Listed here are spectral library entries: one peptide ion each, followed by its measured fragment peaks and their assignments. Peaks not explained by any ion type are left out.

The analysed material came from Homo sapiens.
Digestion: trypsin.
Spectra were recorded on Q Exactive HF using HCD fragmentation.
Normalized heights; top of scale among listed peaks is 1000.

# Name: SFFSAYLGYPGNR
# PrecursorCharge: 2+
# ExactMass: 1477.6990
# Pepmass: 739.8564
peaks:
(120.081, 833) = imm(F)
(136.076, 315) = imm(Y)
(175.119, 192) = y1
(207.113, 613) = a2
(235.108, 466) = b2
(261.125, 86) = int(YP)
(375.166, 117) = int(GYPG)
(382.177, 116) = b3
(426.209, 209) = y4-NH3
(443.236, 560) = y4
(451.199, 87) = b4-H2O
(522.235, 94) = b5-H2O
(606.298, 201) = y5
(663.321, 1000) = y6
(776.406, 557) = y7
(939.468, 558) = y8
(1010.508, 278) = y9
(1097.536, 349) = y10
(1244.599, 168) = y11
Match confidence: 0.99

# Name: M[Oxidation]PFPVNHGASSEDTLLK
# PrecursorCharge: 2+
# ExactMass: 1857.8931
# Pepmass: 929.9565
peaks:
(120.081, 161) = imm(F)
(129.102, 299) = y1-H2O
(130.086, 208) = y1-NH3
(147.113, 461) = y1
(181.097, 320) = b2-CH4SO
(242.186, 103) = y2-H2O
(245.095, 552) = b2
(245.128, 81) = int(PF)
(260.197, 569) = y2
(311.172, 81) = int(PVN)
(328.165, 394) = b3-CH4SO
(373.280, 96) = y3
(374.153, 160) = b3-H2O
(392.164, 888) = b3
(474.328, 351) = y4
(589.354, 103) = y5
(693.292, 162) = b13²⁺
(734.375, 826) = y14²⁺
(734.809, 318) = b14-H2O²⁺
(743.817, 261) = b14²⁺
(775.386, 83) = b7-CH4SO
(791.852, 81) = b15-NH3²⁺
(799.402, 85) = y15-NH3²⁺
(807.911, 318) = y15²⁺
(856.431, 79) = y16²⁺
(856.935, 122) = y16²⁺ M+1
(875.427, 194) = y8-NH3
(892.461, 123) = y8
(897.954, 1000) = precursor-CH4SO²⁺
(920.948, 123) = precursor-H2O²⁺
(921.448, 261) = precursor-NH3²⁺
(963.493, 89) = y9
(1020.523, 437) = y10
(1157.579, 270) = y11
(1271.625, 211) = y12
(1385.571, 83) = b13
(1450.716, 86) = y14-NH3
(1467.742, 721) = y14
(1614.798, 82) = y15
Match confidence: 0.99